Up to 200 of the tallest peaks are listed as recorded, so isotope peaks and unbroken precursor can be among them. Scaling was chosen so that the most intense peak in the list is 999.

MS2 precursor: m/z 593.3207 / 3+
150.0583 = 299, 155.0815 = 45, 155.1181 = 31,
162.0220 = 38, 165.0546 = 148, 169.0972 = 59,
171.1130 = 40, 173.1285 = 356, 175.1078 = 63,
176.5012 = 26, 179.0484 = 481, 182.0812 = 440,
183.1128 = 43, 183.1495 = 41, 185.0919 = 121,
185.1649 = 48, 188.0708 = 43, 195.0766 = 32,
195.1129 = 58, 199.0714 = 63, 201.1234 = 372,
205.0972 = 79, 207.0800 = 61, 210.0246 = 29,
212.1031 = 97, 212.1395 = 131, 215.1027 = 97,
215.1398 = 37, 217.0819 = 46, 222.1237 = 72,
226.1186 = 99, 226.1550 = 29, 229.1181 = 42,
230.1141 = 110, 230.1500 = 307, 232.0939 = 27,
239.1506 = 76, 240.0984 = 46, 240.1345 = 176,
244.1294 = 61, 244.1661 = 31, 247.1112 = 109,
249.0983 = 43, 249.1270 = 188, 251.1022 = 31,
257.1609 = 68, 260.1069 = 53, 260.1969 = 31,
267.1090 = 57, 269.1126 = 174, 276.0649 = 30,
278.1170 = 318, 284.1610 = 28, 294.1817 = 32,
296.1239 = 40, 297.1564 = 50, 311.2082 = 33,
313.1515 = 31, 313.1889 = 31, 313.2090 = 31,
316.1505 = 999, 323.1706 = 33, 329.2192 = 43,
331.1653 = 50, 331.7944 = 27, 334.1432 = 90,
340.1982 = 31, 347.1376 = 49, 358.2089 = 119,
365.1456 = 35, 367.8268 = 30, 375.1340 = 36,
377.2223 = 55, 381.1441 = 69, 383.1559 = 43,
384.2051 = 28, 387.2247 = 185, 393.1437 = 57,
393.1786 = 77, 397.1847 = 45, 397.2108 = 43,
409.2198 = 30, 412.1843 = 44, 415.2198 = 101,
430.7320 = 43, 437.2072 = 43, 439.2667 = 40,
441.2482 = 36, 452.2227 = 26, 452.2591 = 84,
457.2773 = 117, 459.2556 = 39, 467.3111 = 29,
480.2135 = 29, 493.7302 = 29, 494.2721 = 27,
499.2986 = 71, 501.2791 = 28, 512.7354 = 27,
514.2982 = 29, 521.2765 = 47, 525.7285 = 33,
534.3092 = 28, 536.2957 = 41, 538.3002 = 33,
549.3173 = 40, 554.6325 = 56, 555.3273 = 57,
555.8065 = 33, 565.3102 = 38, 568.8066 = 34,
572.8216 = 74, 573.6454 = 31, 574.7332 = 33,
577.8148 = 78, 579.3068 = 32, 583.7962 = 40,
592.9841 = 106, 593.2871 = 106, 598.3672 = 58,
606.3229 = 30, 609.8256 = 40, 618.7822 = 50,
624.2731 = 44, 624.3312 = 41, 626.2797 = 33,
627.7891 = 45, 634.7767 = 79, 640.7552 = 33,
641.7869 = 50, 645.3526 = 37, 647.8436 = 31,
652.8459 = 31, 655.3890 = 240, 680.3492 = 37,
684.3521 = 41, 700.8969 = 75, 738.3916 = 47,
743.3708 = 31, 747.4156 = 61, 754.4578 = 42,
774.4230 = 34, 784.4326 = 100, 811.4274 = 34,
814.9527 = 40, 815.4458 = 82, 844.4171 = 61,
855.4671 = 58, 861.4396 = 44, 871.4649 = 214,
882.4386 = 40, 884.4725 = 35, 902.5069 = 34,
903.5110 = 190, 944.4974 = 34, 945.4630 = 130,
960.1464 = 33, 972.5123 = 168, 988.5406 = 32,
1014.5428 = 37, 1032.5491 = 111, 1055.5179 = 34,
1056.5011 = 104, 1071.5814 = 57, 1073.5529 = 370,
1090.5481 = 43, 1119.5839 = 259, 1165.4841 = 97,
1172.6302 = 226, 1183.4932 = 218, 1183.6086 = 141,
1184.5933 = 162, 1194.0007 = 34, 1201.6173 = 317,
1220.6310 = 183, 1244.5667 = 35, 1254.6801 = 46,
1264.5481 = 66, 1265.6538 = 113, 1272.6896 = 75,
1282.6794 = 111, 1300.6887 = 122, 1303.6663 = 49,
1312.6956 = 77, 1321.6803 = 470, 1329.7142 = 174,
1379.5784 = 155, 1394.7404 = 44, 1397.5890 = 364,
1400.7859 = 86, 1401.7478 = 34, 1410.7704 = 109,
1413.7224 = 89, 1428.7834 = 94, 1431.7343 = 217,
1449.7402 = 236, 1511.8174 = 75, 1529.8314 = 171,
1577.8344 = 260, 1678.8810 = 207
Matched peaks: y1+ = 150.06 | a2+ = 173.13 | b2-H2O+ = 183.11 | b2+ = 201.12 | y2+ = 249.13 | b3-H2O+ = 311.21 | b3+ = 329.22 | TKQ-H2O internal = 340.20 | TKQ internal = 358.21 | y3+ = 377.22 | b4-H2O+ = 439.27 | y8++ = 452.26 | b4+ = 457.28 | TKQT internal = 459.26 | RVDK internal = 499.30 | y6+ = 747.42 | b15++ = 814.95 | y8+ = 903.51 | y9-H2O+ = 1014.54 | y9+ = 1032.55 | y10+ = 1119.58 | y11+ = 1220.63 | y12-H2O+ = 1303.67 | y12+ = 1321.68 | y13-H2O+ = 1431.73 | y13+ = 1449.74 | b14-H2O+ = 1511.82 | b14+ = 1529.83 | y14+ = 1577.83 | y15+ = 1678.88
Interpretation: VTKQTTSEGVRVDKVM 0.99
Mods: none | Monoisotopic mass: 1776.9404 Da | Matched intensity: 24% | Protein: Succinate--CoA ligase [GDP-forming] subunit beta, mitochondrial (sucg-1, P53589) | Peptide ends: one end was not made by the enzyme

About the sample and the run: Sample species: Caenorhabditis elegans. Recorded for this sample: strain: syp-4::ha(ie29); gfp::cosa-1(meIs8); genotype: HA-tagged SYP-4, GFP-tagged COSA-1; material: meiotic nuclei from germline; time: young adult (48 hours after L1); medium: peptone-enriched nematode growth medium with E. coli OP50; treatment: bait: anti-HA antibody (SYP-4::HA); extract: anti-HA immunoprecipitation, in-gel digestion. Proteins were cut into peptides with chymotrypsin.